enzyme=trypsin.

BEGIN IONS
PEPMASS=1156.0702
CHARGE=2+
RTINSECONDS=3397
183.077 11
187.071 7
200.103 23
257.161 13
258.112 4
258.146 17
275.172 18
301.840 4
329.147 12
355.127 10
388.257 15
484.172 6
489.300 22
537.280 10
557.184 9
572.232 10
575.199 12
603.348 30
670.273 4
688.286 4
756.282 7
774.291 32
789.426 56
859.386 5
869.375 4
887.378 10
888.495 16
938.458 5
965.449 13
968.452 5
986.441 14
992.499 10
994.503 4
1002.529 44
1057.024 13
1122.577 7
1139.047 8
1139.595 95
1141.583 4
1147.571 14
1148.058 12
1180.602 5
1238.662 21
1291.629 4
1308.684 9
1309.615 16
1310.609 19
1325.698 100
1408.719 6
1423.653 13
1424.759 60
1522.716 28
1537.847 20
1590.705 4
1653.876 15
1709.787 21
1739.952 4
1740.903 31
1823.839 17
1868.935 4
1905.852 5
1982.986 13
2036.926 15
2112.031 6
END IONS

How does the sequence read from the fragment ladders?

In neutral form, the 2+ precursor at m/z 1156.0702 has a mass of 2310.126 Da.

y series from the C-terminal end, starting value H2O + H+ (19.018):
y2 275.172: +256.154 = possibly K + Q (order not shown)
y3 388.257: +113.085 = L/I
y4 489.300: +101.043 = T
y5 603.348: +114.048 = N
y6 789.426: +186.078 = W
y7 888.495: +99.069 = V
y8 1002.529: +114.034 = N
y9 1139.595: +137.066 = H
y10 1238.662: +99.067 = V
y11 1325.698: +87.036 = S
y12 1424.759: +99.061 = V
y13 1537.847: +113.088 = L/I
y? 1868.935: +331.088 = a gap, left open
y? 1982.986: +114.051 = perhaps N, or G + G
y? 2112.031: +129.045 = E
From the end of the y ladder to the whole peptide (MH+): 199.10 = possibly A + Q (order not shown)

For the b series, read from the N-terminus and start from a proton (1.007):
b2 200.103: +199.096 = possibly A + Q (order not shown)
b3 329.147: +129.044 = E
b? 572.232: +243.085 = possibly D + Q, or E + N, or G + W (order not shown)
b? 774.291: +202.059 = possibly A + M, or D + S (order not shown)
b? 887.378: +113.087 = L/I
b? 986.441: +99.063 = V
b? 1309.615: +323.174 = a gap, left open
b? 1423.653: +114.038 = N
b? 1522.716: +99.063 = V

From b 572.232, y 1868.935 and the neutral mass: 129.03 = E

What the steps support is (199.096 Da)E(114.051 Da)E(202.059 Da)LVSVHNVWNTL(256.154 Da); they leave the rest open. I and L are not distinguished.

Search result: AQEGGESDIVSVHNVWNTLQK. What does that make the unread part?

Gap 199.096 -> AQ (199.096)
Gap 114.051 -> GG (114.043)
Gap 202.059 -> SD (202.059)
Gap 256.154 -> QK (256.154)
The whole peptide comes to 2310.124 Da, against 2310.126 measured.

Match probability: 99%
Peaks accounted for: 1325.698 -> y(11), 1139.595 -> y(9), 1424.759 -> y(12), 789.426 -> y(6), 1002.529 -> y(8), 774.291 -> b(8), 603.348 -> y(5), 1522.716 -> b(15), 200.103 -> b(2), 489.300 -> y(4), 1238.662 -> y(10), 1537.847 -> y(13), 1310.609 -> b(13) 13C, 275.172 -> y(2), 258.146 -> y(2)-NH3, 1309.615 -> b(13), 888.495 -> y(7), 388.257 -> y(3), 986.441 -> b(10), 1147.571 -> p-NH3++, 1423.653 -> b(14), 257.161 -> y(2)-H2O, 1982.986 -> y(18), 329.147 -> b(3), 183.077 -> b(2)-NH3, 887.378 -> b(9), 572.232 -> b(6), 1308.684 -> y(11)-NH3, 756.282 -> b(8)-H2O, 187.071 -> int EG, 1122.577 -> y(9)-NH3, 2112.031 -> y(19), 859.386 -> a(9), 1905.852 -> b(18)-H2O, 869.375 -> b(9)-H2O, 1868.935 -> y(16)